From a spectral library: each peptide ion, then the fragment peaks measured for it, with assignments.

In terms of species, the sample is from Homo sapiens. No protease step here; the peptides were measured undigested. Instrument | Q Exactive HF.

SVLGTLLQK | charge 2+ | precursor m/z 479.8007
(70.066 m/z, 7)
(71.061 m/z, 31)
(72.045 m/z, 3)
(72.081 m/z, 32) [immonium V]
(74.060 m/z, 2) [immonium T]
(83.086 m/z, 3)
(84.045 m/z, 2) [immonium Q-NH3]
(84.081 m/z, 9) [immonium K-NH3]
(85.076 m/z, 7)
(86.097 m/z, 63) [immonium L/I]
(87.056 m/z, 6)
(88.022 m/z, 12)
(99.092 m/z, 11)
(100.100 m/z, 3)
(101.108 m/z, 2) [immonium K]
(102.092 m/z, 3)
(104.053 m/z, 3)
(110.071 m/z, 2)
(114.092 m/z, 4)
(120.081 m/z, 4)
(123.117 m/z, 3)
(129.102 m/z, 14) [y1-H2O]
(130.086 m/z, 2) [y1-NH3]
(133.079 m/z, 3)
(136.075 m/z, 16)
(143.118 m/z, 2) [LG-CO internal]
(147.044 m/z, 2)
(147.113 m/z, 5) [y1]
(149.060 m/z, 2)
(153.138 m/z, 10)
(159.113 m/z, 100) [a2]
(165.054 m/z, 15)
(171.113 m/z, 2) [LG internal]
(173.129 m/z, 3)
(181.170 m/z, 3)
(182.081 m/z, 18)
(185.164 m/z, 2)
(187.107 m/z, 30) [b2]
(187.126 m/z, 7)
(201.123 m/z, 3)
(202.107 m/z, 4)
(215.140 m/z, 2) [TL internal]
(227.138 m/z, 2)
(242.149 m/z, 3) [LQ internal]
(253.118 m/z, 2)
(254.149 m/z, 7) [LGT-H2O internal]
(257.159 m/z, 6) [y2-H2O]
(258.144 m/z, 8) [y2-NH3]
(272.160 m/z, 8) [LGT internal]
(275.171 m/z, 7) [y2]
(357.249 m/z, 3)
(367.233 m/z, 3)
(377.744 m/z, 2) [y7-H2O 2+]
(385.243 m/z, 6) [LGTL internal]
(388.255 m/z, 8) [y3]
(419.237 m/z, 2)
(462.201 m/z, 3)
(470.336 m/z, 2)
(498.327 m/z, 2)
(501.338 m/z, 3) [y4]
(602.386 m/z, 3) [y5]
(641.395 m/z, 2) [y6-H2O]
(659.408 m/z, 15) [y6]
(772.490 m/z, 16) [y7]
Est. probability: 99%

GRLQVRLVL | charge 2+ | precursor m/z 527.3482
(74.061 m/z, 4)
(84.045 m/z, 8) [immonium Q-NH3]
(84.081 m/z, 19)
(86.097 m/z, 72) [immonium L/I]
(88.022 m/z, 10)
(101.071 m/z, 4) [immonium Q]
(102.092 m/z, 5)
(104.053 m/z, 3)
(110.072 m/z, 11)
(112.087 m/z, 8) [immonium R-NH3]
(113.071 m/z, 4)
(115.087 m/z, 6)
(116.071 m/z, 7)
(120.081 m/z, 13)
(123.117 m/z, 5)
(129.102 m/z, 18)
(132.102 m/z, 12) [y1]
(136.076 m/z, 10)
(140.081 m/z, 5)
(141.102 m/z, 3)
(153.139 m/z, 8)
(155.081 m/z, 4)
(168.138 m/z, 7)
(172.108 m/z, 3)
(185.165 m/z, 3)
(197.103 m/z, 22) [b2-NH3]
(202.107 m/z, 7)
(213.160 m/z, 3) [y2-H2O]
(214.097 m/z, 6)
(214.130 m/z, 10) [b2]
(231.170 m/z, 7) [y2]
(239.150 m/z, 3)
(254.160 m/z, 4)
(270.192 m/z, 5) [RL internal]
(284.184 m/z, 4)
(285.183 m/z, 3)
(310.185 m/z, 4) [b3-NH3]
(347.213 m/z, 18) [b6-NH3 2+]
(355.724 m/z, 23) [b6 2+]
(390.257 m/z, 4)
(398.269 m/z, 6)
(403.752 m/z, 5) [b7-NH3 2+]
(412.267 m/z, 7) [b7 2+]
(421.271 m/z, 9)
(447.800 m/z, 9)
(453.287 m/z, 4) [b8-NH3 2+]
(455.271 m/z, 8) [b4]
(461.800 m/z, 7) [b8 2+]
(470.806 m/z, 100)
(486.808 m/z, 11)
(499.327 m/z, 3)
(500.354 m/z, 4) [y4]
(509.828 m/z, 4)
(554.341 m/z, 5) [b5]
(599.423 m/z, 7) [y5]
(603.356 m/z, 4)
(668.416 m/z, 4)
(693.415 m/z, 16) [b6-NH3]
(710.456 m/z, 5)
(727.484 m/z, 14) [y6]
(778.496 m/z, 6)
(806.500 m/z, 21) [b7-NH3]
(840.566 m/z, 18) [y7]
(905.566 m/z, 4) [b8-NH3]
Est. probability: 99%

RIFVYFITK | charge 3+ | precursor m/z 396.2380
(83.086 m/z, 11)
(84.081 m/z, 18) [immonium K-NH3]
(85.076 m/z, 28)
(86.097 m/z, 19) [immonium L/I]
(88.022 m/z, 100)
(90.018 m/z, 9)
(99.092 m/z, 9)
(100.100 m/z, 9)
(101.108 m/z, 17) [immonium K]
(102.092 m/z, 15)
(110.097 m/z, 8)
(120.081 m/z, 35) [immonium F]
(123.117 m/z, 61)
(129.102 m/z, 12) [y1-H2O]
(130.087 m/z, 6) [y1-NH3]
(132.072 m/z, 7)
(133.079 m/z, 34)
(136.076 m/z, 52) [immonium Y]
(143.094 m/z, 36)
(145.049 m/z, 11)
(147.113 m/z, 11) [y1]
(153.138 m/z, 57)
(156.102 m/z, 6)
(184.133 m/z, 11)
(185.111 m/z, 9)
(187.126 m/z, 20)
(190.124 m/z, 9)
(193.139 m/z, 6)
(202.107 m/z, 68)
(216.123 m/z, 8)
(230.151 m/z, 5) [y2-H2O]
(233.165 m/z, 6)
(243.146 m/z, 12)
(245.149 m/z, 8)
(246.134 m/z, 7)
(248.161 m/z, 23) [y2]
(250.154 m/z, 7) [b4-NH3 2+]
(270.192 m/z, 6) [b2]
(283.144 m/z, 7)
(284.187 m/z, 6)
(292.141 m/z, 8)
(302.669 m/z, 13)
(307.984 m/z, 5)
(324.217 m/z, 6)
(329.692 m/z, 16)
(346.149 m/z, 8)
(361.245 m/z, 5) [y3]
(375.178 m/z, 5)
(389.265 m/z, 10) [a3]
(404.155 m/z, 7)
(405.146 m/z, 9)
(417.261 m/z, 23) [b3]
(444.229 m/z, 6)
(458.247 m/z, 9)
(488.334 m/z, 18) [a4]
(490.222 m/z, 21)
(491.224 m/z, 39)
(504.235 m/z, 10)
(505.240 m/z, 14)
(506.248 m/z, 17)
(508.316 m/z, 6) [y4]
(516.328 m/z, 16) [b4]
(651.395 m/z, 5)
(658.380 m/z, 24)
Est. probability: 99%

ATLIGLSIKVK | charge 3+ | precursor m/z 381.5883
(81.070 m/z, 8)
(83.061 m/z, 3)
(83.086 m/z, 6)
(84.081 m/z, 15) [immonium K-NH3]
(85.076 m/z, 14)
(86.097 m/z, 100) [immonium L/I]
(88.022 m/z, 33)
(99.092 m/z, 6)
(100.076 m/z, 16)
(100.099 m/z, 5)
(101.108 m/z, 5) [immonium K]
(102.091 m/z, 10)
(110.060 m/z, 4)
(115.087 m/z, 7)
(120.081 m/z, 12)
(123.117 m/z, 20)
(127.087 m/z, 8)
(129.102 m/z, 21) [y1-H2O]
(130.086 m/z, 6) [y1-NH3]
(132.072 m/z, 4)
(133.079 m/z, 12)
(143.094 m/z, 8)
(143.118 m/z, 9)
(145.097 m/z, 16) [a2]
(147.112 m/z, 9) [y1]
(153.138 m/z, 10)
(153.961 m/z, 4)
(155.081 m/z, 4) [b2-H2O]
(171.112 m/z, 5)
(173.092 m/z, 9) [b2]
(184.133 m/z, 6)
(187.126 m/z, 10)
(187.144 m/z, 14)
(193.138 m/z, 4)
(199.180 m/z, 21)
(202.107 m/z, 15)
(215.139 m/z, 4)
(216.122 m/z, 5)
(226.093 m/z, 8)
(227.175 m/z, 4)
(246.180 m/z, 3) [y2]
(258.146 m/z, 4) [GLS internal]
(268.164 m/z, 5) [b3-H2O]
(271.951 m/z, 4)
(273.126 m/z, 7)
(280.675 m/z, 4)
(284.191 m/z, 3)
(290.044 m/z, 6)
(294.181 m/z, 6)
(302.196 m/z, 4)
(308.667 m/z, 5)
(316.061 m/z, 4)
(336.053 m/z, 5)
(349.120 m/z, 70)
(353.218 m/z, 4)
(358.125 m/z, 8)
(365.116 m/z, 5)
(366.180 m/z, 3)
(372.198 m/z, 4)
(374.276 m/z, 5) [y3]
(426.148 m/z, 4)
(574.390 m/z, 10) [y5]
(598.391 m/z, 5)
(744.496 m/z, 20) [y7]
Est. probability: 99%

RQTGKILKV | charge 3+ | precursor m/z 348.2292
(74.061 m/z, 8) [immonium T]
(84.045 m/z, 8) [immonium Q-NH3]
(84.081 m/z, 51) [immonium K-NH3]
(85.065 m/z, 4)
(85.102 m/z, 24)
(86.097 m/z, 63) [immonium L/I]
(87.081 m/z, 8)
(97.102 m/z, 3)
(99.117 m/z, 4)
(101.071 m/z, 3) [immonium Q]
(102.055 m/z, 5)
(103.076 m/z, 10)
(110.071 m/z, 5)
(111.117 m/z, 3)
(112.051 m/z, 3)
(112.087 m/z, 4) [immonium R-NH3]
(113.133 m/z, 3)
(118.087 m/z, 15) [y1]
(120.081 m/z, 8)
(129.102 m/z, 100)
(130.086 m/z, 5)
(136.062 m/z, 16)
(147.113 m/z, 8)
(157.109 m/z, 3)
(159.113 m/z, 12)
(169.195 m/z, 3)
(173.129 m/z, 11)
(186.124 m/z, 3)
(189.128 m/z, 4)
(199.180 m/z, 6)
(201.124 m/z, 3)
(207.113 m/z, 5)
(229.155 m/z, 3) [y2-NH3]
(242.186 m/z, 6)
(246.181 m/z, 7) [y2]
(257.197 m/z, 3)
(260.197 m/z, 4)
(284.171 m/z, 3)
(285.167 m/z, 6) [b2]
(289.139 m/z, 8)
(307.223 m/z, 3)
(325.047 m/z, 3)
(328.714 m/z, 4)
(333.706 m/z, 12) [b6-H2O 2+]
(342.554 m/z, 4) [prec-NH3 3+]
(342.711 m/z, 8) [b6 2+]
(345.515 m/z, 3)
(359.264 m/z, 4) [y3]
(368.516 m/z, 3)
(385.255 m/z, 10)
(399.254 m/z, 4) [b7 2+]
(415.240 m/z, 3) [a4]
(443.236 m/z, 10) [b4]
(460.263 m/z, 4)
(463.299 m/z, 3) [b8 2+]
(472.306 m/z, 3)
(472.807 m/z, 4)
(554.306 m/z, 3) [b5-NH3]
(571.331 m/z, 15) [b5]
(613.438 m/z, 4)
(656.418 m/z, 7) [a6]
(684.413 m/z, 6) [b6]
(769.506 m/z, 5) [a7]
(797.497 m/z, 3) [b7]
Est. probability: 99%